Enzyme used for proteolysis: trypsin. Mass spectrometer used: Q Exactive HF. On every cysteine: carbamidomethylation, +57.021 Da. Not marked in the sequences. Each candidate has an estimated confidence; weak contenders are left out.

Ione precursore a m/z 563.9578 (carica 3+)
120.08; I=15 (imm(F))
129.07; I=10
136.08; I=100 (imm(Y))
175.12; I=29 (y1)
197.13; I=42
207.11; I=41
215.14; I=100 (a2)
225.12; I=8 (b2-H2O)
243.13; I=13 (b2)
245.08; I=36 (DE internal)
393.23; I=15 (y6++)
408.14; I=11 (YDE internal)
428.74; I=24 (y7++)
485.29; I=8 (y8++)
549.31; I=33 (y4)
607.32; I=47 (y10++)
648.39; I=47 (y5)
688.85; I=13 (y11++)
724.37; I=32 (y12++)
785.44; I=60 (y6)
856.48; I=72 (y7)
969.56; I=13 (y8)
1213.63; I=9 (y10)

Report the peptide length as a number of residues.
Residues: 14.

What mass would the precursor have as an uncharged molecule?
By the relation M = (m/z − 1.00728) × 3, M is 1688.852 Da.

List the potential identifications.
EIAYDEIAHVNFLR
Match probability: 99%
Lower-ranked matches: none

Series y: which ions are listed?
y1, y4, y5, y6, y7, y8, y10, y11 and y12.

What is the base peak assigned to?
The peak at m/z 215.14 comes from a2, that is, the first 2 residues (EI), charge 1+, minus CO.

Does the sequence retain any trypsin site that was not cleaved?
None.

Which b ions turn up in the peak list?
b2.